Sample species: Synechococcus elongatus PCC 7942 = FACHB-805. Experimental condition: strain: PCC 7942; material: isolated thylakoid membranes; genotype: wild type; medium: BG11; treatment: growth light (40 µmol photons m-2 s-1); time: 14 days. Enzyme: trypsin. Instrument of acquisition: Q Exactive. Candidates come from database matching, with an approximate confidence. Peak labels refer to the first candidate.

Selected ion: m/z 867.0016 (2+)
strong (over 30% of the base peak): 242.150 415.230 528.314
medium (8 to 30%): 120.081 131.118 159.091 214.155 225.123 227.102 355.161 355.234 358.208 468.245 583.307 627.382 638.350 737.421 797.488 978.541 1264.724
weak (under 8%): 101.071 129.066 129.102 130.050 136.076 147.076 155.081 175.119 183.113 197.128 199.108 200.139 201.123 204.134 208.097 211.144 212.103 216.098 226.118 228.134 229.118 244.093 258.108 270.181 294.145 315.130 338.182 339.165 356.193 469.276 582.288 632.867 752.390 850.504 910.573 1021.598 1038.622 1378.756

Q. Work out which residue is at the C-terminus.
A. Lysine, K.

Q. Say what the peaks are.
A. 101.071 [immonium Q], 129.102 [y1-H2O+], 155.081 [int(GP)], 199.108 [int(PE-CO)], 200.139 [int(IN-CO)], 204.134 [y2+], 212.103 [int(NP)], 214.155 [a2+], 225.123 [b2-NH3+], 227.102 [int(PE)], 228.134 [int(IN)], 242.150 [b2+], 258.108 [int(EQ)], 270.181 [int(GLV)], 355.161 [int(PEQ)], 355.234 [b3+], 356.193 [int(QIN)], 358.208 [y4+], 415.230 [y5+], 468.245 [int(PEQI)], 469.276 [b4+], 528.314 [y6+], 627.382 [y7+], 632.867 [y13++], 638.350 [int(PEQIGL)], 737.421 [y15-H2O++], 797.488 [y9+], 910.573 [y10+], 1021.598 [y11-NH3+], 1038.622 [y11+], 1264.724 [y13+], 1378.756 [y14+]

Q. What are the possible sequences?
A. IQINPEQIGLVIGPGGK (99%)

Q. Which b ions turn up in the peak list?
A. b2, b3 and b4.

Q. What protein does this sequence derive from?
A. Polyribonucleotide nucleotidyltransferase (pnp, Q31KE9), residues 567 to 583; number of other genes with the same peptide: 1.

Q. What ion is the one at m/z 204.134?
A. You are looking at y2+ at m/z 204.134, which corresponds to the last 2 residues (GK), charge 1+.